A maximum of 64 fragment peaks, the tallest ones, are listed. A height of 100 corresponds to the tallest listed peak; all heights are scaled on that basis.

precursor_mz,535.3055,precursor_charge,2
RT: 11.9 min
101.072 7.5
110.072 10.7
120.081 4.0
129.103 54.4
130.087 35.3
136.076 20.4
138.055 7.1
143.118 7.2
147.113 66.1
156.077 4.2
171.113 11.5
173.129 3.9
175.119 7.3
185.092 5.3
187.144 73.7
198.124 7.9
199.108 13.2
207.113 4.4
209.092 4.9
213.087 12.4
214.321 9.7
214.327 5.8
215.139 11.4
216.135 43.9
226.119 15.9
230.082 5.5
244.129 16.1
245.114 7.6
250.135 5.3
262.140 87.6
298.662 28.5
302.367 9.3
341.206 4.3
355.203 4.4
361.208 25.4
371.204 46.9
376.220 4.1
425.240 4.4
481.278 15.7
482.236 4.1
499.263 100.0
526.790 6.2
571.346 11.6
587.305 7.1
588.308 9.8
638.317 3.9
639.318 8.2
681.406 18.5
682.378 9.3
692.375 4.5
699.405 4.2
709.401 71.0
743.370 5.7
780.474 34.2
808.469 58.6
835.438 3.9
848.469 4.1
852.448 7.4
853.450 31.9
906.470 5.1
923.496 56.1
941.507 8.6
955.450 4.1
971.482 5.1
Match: RVDQPLVDK
Match probability: 99%
PTMs: none | Mass error: +3.4 ppm | Matched intensity: 67% | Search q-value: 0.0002 | Protein match: TolC family protein (JBJ86_09870, A0AAN5PK96) | Location: 212-220 | Observed mass: 1068.596 Da | Order taken from the database: R1-D3
Interpreted peaks: 499.26 (b4); 262.14 (y2); 709.40 (b6); 147.11 (y1); 808.47 (b7); 923.50 (b8); 129.10 (y1-H2O); 371.20 (b3); 130.09 (y1-NH3); 780.47 (a7); 298.66 (b5(2+)); 361.21 (y3); 681.41 (a6); 244.13 (y2-H2O); 226.12 (int QP); 571.35 (y5); 682.38 (y6-NH3); 198.12 (int QP-CO); 245.11 (y2-NH3); 101.07 (Q immonium); 526.79 (precursor-NH3(2+)); 250.14 (b4(2+)); 906.47 (b8-NH3); 692.38 (b6-NH3); 425.24 (int PLVD); 355.20 (b6(2+)); 699.41 (y6); 482.24 (b4-NH3)

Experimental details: Species: Legionella pneumophila. The study asks how transmembrane-domain effectors of Legionella pneumophila are secreted by the type IVb (Dot/Icm) secretion system. Bacterial crude membranes were separated on a sucrose density gradient into 12 fractions, and fractions were analysed by in-gel digestion and LC-MS/MS to profile effector localisation. Some inner membrane samples were urea-extracted before analysis. Protein digestion was performed with trypsin. Fragment spectra were generated by HCD and measured on Q Exactive.